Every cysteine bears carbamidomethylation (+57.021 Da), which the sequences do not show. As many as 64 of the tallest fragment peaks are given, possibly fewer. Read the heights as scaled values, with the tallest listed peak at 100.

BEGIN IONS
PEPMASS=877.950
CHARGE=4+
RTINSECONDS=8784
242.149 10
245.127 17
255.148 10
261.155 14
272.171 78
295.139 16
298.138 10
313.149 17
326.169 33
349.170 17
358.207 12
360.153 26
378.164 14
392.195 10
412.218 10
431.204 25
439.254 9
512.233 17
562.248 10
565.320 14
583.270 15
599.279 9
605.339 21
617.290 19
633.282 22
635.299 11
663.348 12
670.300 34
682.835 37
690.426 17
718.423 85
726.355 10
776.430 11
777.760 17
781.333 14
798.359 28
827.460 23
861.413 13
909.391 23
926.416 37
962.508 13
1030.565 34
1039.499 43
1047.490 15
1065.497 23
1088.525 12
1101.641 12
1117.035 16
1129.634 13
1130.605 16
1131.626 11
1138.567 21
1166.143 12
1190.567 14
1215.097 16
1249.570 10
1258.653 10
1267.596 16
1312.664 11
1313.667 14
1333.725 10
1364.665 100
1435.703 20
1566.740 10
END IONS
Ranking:
* RYTAIIPTNVFGPYDNFNIENGHVLSALMNK: 0.90
Modified residues: none
Monoisotopic mass: 3507.7609 Da
Backbone bonds with an ion: 11 of 30
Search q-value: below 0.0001
Organism: Sparus aurata
Residues the ladder does not order: R1-I5, P7-N9, P13-I19, E20-V24, S26-L28, N30-K31
Assignments: 261.155 (y2), 295.139 (int PTN-H2O), 313.149 (int PTN), 392.195 (y3), 412.218 (int PTNV), 565.320 (b10²⁺), 605.339 (b5), 663.348 (y6), 690.426 (a6), 718.423 (b6), 776.430 (y7), 1030.565 (b9), 1088.525 (y19²⁺), 1101.641 (a10), 1117.035 (y20²⁺), 1129.634 (b10), 1190.567 (y21²⁺), 1312.664 (y12), 1313.667 (y12 M+1), 1333.725 (b12)

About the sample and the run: The sample was prepared from Sparus aurata. Sample details: material: skin mucus; treatment: hypoxia. The proteins had been digested by trypsin. Mass spectrometer used: Q Exactive.